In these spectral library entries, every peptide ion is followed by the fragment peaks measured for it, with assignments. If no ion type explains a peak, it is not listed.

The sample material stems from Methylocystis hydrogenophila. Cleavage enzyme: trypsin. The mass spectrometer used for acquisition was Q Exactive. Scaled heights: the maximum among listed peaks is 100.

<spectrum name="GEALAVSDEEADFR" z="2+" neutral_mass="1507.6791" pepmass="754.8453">
<peaks>
  <p mz="120.081" intensity="7" assignment="imm. F"/>
  <p mz="143.118" intensity="5" assignment="int. AV-CO"/>
  <p mz="157.134" intensity="12" assignment="int. AL-CO"/>
  <p mz="159.077" intensity="7" assignment="a_2"/>
  <p mz="171.113" intensity="5" assignment="int. AV"/>
  <p mz="175.119" intensity="13" assignment="y_1"/>
  <p mz="185.129" intensity="19" assignment="int. AL"/>
  <p mz="187.071" intensity="41" assignment="b_2"/>
  <p mz="201.087" intensity="6" assignment="int. EA"/>
  <p mz="256.165" intensity="11" assignment="int. ALA"/>
  <p mz="258.109" intensity="82" assignment="b_3"/>
  <p mz="322.187" intensity="44" assignment="y_2"/>
  <p mz="343.198" intensity="12" assignment="a_4"/>
  <p mz="353.183" intensity="4" assignment="b_4-H2O"/>
  <p mz="355.236" intensity="2" assignment="int. ALAV"/>
  <p mz="371.193" intensity="12" assignment="b_4"/>
  <p mz="414.235" intensity="18" assignment="a_5"/>
  <p mz="424.219" intensity="5" assignment="b_5-H2O"/>
  <p mz="437.218" intensity="3" assignment="y_3"/>
  <p mz="442.228" intensity="17" assignment="b_5"/>
  <p mz="508.254" intensity="8" assignment="y_4"/>
  <p mz="513.306" intensity="6" assignment="a_6"/>
  <p mz="523.282" intensity="2" assignment="b_6-H2O"/>
  <p mz="541.302" intensity="6" assignment="b_6"/>
  <p mz="637.292" intensity="8" assignment="y_5"/>
  <p mz="766.336" intensity="18" assignment="y_6"/>
  <p mz="881.364" intensity="20" assignment="y_7"/>
  <p mz="968.395" intensity="100" assignment="y_8"/>
  <p mz="1067.464" intensity="75" assignment="y_9"/>
  <p mz="1138.502" intensity="70" assignment="y_10"/>
  <p mz="1251.586" intensity="7" assignment="y_11"/>
</peaks>
</spectrum>
Match confidence: very high

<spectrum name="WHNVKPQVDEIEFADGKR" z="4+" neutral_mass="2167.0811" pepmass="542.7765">
<peaks>
  <p mz="159.092" intensity="27" assignment="y_4 3+"/>
  <p mz="175.119" intensity="39" assignment="y_1"/>
  <p mz="180.622" intensity="12" assignment="y_3 2+"/>
  <p mz="186.124" intensity="13" assignment="int. GK"/>
  <p mz="187.072" intensity="20" assignment="int. AD"/>
  <p mz="215.139" intensity="10" assignment="int. EI-CO"/>
  <p mz="226.120" intensity="19" assignment="int. PQ"/>
  <p mz="238.135" intensity="14" assignment="y_4 2+"/>
  <p mz="243.135" intensity="9" assignment="int. EI"/>
  <p mz="245.077" intensity="8" assignment="int. DE"/>
  <p mz="273.653" intensity="16" assignment="y_5 2+"/>
  <p mz="324.146" intensity="60" assignment="b_2"/>
  <p mz="325.188" intensity="8" assignment="int. PQV"/>
  <p mz="347.187" intensity="28" assignment="y_6 2+"/>
  <p mz="358.161" intensity="12" assignment="int. DEI"/>
  <p mz="360.236" intensity="82" assignment="y_3"/>
  <p mz="402.701" intensity="12" assignment="y_7-H2O 2+"/>
  <p mz="438.188" intensity="13" assignment="b_3"/>
  <p mz="440.214" intensity="17" assignment="int. PQVD"/>
  <p mz="458.234" intensity="9" assignment="y_4-NH3"/>
  <p mz="475.263" intensity="90" assignment="y_4"/>
  <p mz="496.259" intensity="13" assignment="y_17 4+"/>
  <p mz="496.508" intensity="15" assignment="y_17 4+ isotope"/>
  <p mz="537.259" intensity="15" assignment="b_4"/>
  <p mz="538.525" intensity="12" assignment="p-NH3 4+"/>
  <p mz="538.775" intensity="14" assignment="p-NH3 4+ isotope"/>
  <p mz="546.300" intensity="100" assignment="y_5"/>
  <p mz="552.785" intensity="12" assignment="b_9 2+"/>
  <p mz="569.253" intensity="11" assignment="int. PQVDE"/>
  <p mz="608.793" intensity="23" assignment="b_10-NH3 2+"/>
  <p mz="617.305" intensity="64" assignment="b_10 2+"/>
  <p mz="673.847" intensity="27" assignment="b_11 2+"/>
  <p mz="682.340" intensity="9" assignment="int. PQVDEI"/>
  <p mz="693.367" intensity="77" assignment="y_6"/>
  <p mz="729.855" intensity="23" assignment="b_12-NH3 2+"/>
  <p mz="738.368" intensity="32" assignment="b_12 2+"/>
  <p mz="752.380" intensity="10" assignment="y_13 2+"/>
  <p mz="752.879" intensity="10" assignment="y_13 2+ isotope"/>
  <p mz="804.401" intensity="14" assignment="y_7-H2O"/>
  <p mz="822.411" intensity="34" assignment="y_7"/>
  <p mz="1233.603" intensity="7" assignment="b_10"/>
</peaks>
</spectrum>
Match confidence: very high

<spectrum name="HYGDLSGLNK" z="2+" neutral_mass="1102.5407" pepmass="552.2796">
<peaks>
  <p mz="84.081" intensity="23" assignment="imm. K-NH3"/>
  <p mz="86.097" intensity="52" assignment="imm. L/I"/>
  <p mz="87.056" intensity="5" assignment="imm. N"/>
  <p mz="110.072" intensity="100" assignment="imm. H"/>
  <p mz="129.102" intensity="51" assignment="y_1-H2O"/>
  <p mz="130.086" intensity="18" assignment="y_1-NH3"/>
  <p mz="136.076" intensity="18" assignment="imm. Y"/>
  <p mz="143.118" intensity="12" assignment="int. GL-CO"/>
  <p mz="147.113" intensity="31" assignment="y_1"/>
  <p mz="171.113" intensity="25" assignment="int. GL"/>
  <p mz="173.128" intensity="5" assignment="int. LS-CO"/>
  <p mz="201.123" intensity="5" assignment="int. LS"/>
  <p mz="243.145" intensity="5" assignment="y_2-H2O"/>
  <p mz="244.130" intensity="13" assignment="y_2-NH3"/>
  <p mz="261.156" intensity="26" assignment="y_2"/>
  <p mz="273.134" intensity="42" assignment="a_2"/>
  <p mz="301.130" intensity="36" assignment="b_2"/>
  <p mz="328.145" intensity="2" assignment="b_6-H2O 2+"/>
  <p mz="340.140" intensity="3" assignment="b_3-H2O"/>
  <p mz="374.239" intensity="2" assignment="y_3"/>
  <p mz="431.260" intensity="7" assignment="y_4"/>
  <p mz="473.179" intensity="7" assignment="b_4"/>
  <p mz="543.276" intensity="10" assignment="p-H2O 2+"/>
  <p mz="543.764" intensity="8" assignment="p-NH3 2+"/>
  <p mz="586.256" intensity="5" assignment="b_5"/>
  <p mz="631.377" intensity="9" assignment="y_6"/>
  <p mz="673.291" intensity="2" assignment="b_6"/>
  <p mz="712.306" intensity="2" assignment="b_7-H2O"/>
  <p mz="730.319" intensity="15" assignment="b_7"/>
  <p mz="746.406" intensity="2" assignment="y_7"/>
  <p mz="803.428" intensity="29" assignment="y_8"/>
  <p mz="815.400" intensity="11" assignment="a_8"/>
  <p mz="843.398" intensity="15" assignment="b_8"/>
  <p mz="957.438" intensity="7" assignment="b_9"/>
  <p mz="966.491" intensity="27" assignment="y_9"/>
</peaks>
</spectrum>
Match confidence: very high